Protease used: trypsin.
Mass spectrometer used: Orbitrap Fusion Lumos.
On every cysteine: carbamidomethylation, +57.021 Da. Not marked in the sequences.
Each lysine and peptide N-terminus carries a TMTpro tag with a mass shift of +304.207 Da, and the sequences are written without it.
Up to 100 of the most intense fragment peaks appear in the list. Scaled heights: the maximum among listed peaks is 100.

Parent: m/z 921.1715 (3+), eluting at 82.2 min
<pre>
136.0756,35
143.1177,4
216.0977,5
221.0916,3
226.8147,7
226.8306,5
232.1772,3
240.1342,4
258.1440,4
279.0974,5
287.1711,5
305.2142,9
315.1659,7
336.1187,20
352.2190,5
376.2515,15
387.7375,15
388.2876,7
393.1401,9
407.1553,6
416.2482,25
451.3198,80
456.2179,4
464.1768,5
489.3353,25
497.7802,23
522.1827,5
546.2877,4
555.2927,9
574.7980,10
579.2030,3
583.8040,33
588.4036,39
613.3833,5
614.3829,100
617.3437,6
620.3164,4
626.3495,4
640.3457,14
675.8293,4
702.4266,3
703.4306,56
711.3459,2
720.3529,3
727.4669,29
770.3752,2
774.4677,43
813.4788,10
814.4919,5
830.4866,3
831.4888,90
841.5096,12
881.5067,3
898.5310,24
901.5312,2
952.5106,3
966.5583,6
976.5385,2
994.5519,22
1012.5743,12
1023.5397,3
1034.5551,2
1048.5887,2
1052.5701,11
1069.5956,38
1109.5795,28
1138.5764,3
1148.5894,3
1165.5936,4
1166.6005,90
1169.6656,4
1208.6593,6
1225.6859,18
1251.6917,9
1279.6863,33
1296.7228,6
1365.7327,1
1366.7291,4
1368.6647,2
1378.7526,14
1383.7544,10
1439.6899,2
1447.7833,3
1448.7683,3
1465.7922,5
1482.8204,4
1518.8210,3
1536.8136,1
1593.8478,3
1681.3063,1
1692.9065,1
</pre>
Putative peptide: ALVDAGYDGIVSAGVGNGNLYK
Conf.: 0.99
Molecular formula: C111[13C]14H199N27[15N]4O38
Mass error: -0.6 ppm
Intensity explained: 80%
Bond coverage: 21 of 21
Measured neutral mass: 2760.493 Da
Peak identities: 614.3829 = y2; 1166.6005 = b9; 831.4888 = b6; 451.3198 = y1; 703.4306 = b4; 774.4677 = b5; 588.4036 = b3; 1069.5956 = y7; 136.0756 = imm. Y; 1279.6863 = b10; 727.4669 = y3; 1109.5795 = b8; 489.3353 = b2; 898.5310 = y5; 994.5519 = b7; 336.1187 = internal GYD; 1225.6859 = y9; 376.2515 = b1; 1378.7526 = b11; 640.3457 = y10-NH3^2; 841.5096 = y4; 1012.5743 = y6; 1052.5701 = y7-NH3; 813.4788 = b6-H2O; 1383.7544 = y11; 305.2142 = tag ion; 1251.6917 = a10; 393.1401 = internal GYDG; 315.1659 = internal VSAG; 407.1553 = internal DAGY; 1208.6593 = y9-NH3; 1296.7228 = y10; 966.5583 = a7; 216.0977 = internal SAG; 1465.7922 = b12; 279.0974 = internal YD; 1366.7291 = y11-NH3; 1482.8204 = y12; 240.1342 = internal VSA-H2O; 258.1440 = internal VSA; 221.0916 = internal GY; 1447.7833 = b12-H2O; 1593.8478 = b14; 1148.5894 = b9-H2O; 881.5067 = y5-NH3; 1518.8210 = b13-H2O; 976.5385 = b7-H2O; 1536.8136 = b13; 1692.9065 = b15; 1365.7327 = y11-H2O
Probable second peptide in the scan: LAGM[Oxidation]TGTADTEAFEFSSIYK (3+), giving 901.5312 = y5; 952.5106 = b7; 1023.5397 = b8; 1138.5764 = b9; 1368.6647 = b11